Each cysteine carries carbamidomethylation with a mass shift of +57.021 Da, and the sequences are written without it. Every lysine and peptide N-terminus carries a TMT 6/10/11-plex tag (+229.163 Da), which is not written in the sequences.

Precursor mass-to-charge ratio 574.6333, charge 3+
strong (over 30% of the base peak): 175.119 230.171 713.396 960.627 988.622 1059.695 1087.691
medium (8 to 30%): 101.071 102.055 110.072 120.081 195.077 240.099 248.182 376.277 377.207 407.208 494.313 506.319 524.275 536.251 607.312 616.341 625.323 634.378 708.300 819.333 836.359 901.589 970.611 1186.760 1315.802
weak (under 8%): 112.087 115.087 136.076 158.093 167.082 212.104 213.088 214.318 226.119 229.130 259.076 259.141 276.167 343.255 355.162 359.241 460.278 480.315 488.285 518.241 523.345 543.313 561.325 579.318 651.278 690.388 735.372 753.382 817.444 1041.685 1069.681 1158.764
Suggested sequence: M[+15.9949]FTQQQPQELAR 99%
Modified residues: oxidation on M1; Precursor mass error: +0.7 ppm; Intensity explained: 32%; Backbone bonds with an ion: 9 of 11; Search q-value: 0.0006; Protein's organism: Homo sapiens; Residues the ladder does not order: L10-A11
Peak identities:
m/z 175.119: y1
m/z 359.241: y3
m/z 488.285: y4
m/z 616.341: y5
m/z 713.396: y6
m/z 377.207: b1
m/z 524.275: b2
m/z 625.323: b3
m/z 753.382: b4
m/z 158.093: y1-NH3
m/z 229.130: y2-NH3
m/z 460.278: b2-CH4SO
m/z 561.325: b3-CH4SO
m/z 607.312: b3-H2O
m/z 735.372: b4-H2O
m/z 817.444: b5-CH4SO
m/z 355.162: int. PQE
m/z 101.071: imm. Q
m/z 102.055: imm. E
m/z 112.087: imm. R-NH3
m/z 120.081: imm. F
m/z 230.171: cleaved tag

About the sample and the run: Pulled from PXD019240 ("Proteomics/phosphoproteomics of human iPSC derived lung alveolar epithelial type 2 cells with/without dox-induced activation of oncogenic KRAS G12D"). Species sampled: Homo sapiens. Experimental condition: strain: iPSC line with NKX2-1 GFP and SFTPC tdTomato reporters; material: iPSC-derived alveolar epithelial type 2 cells; genotype: doxycycline-inducible KRAS G12D in AAVS1; extract: whole proteome; tmt mix: doxycycline vs vehicle. For digestion, trypsin was used. Instrument: Q Exactive HF-X. Multiply charged fragments may be listed at their singly charged m/z, since the data were charge-deconvoluted.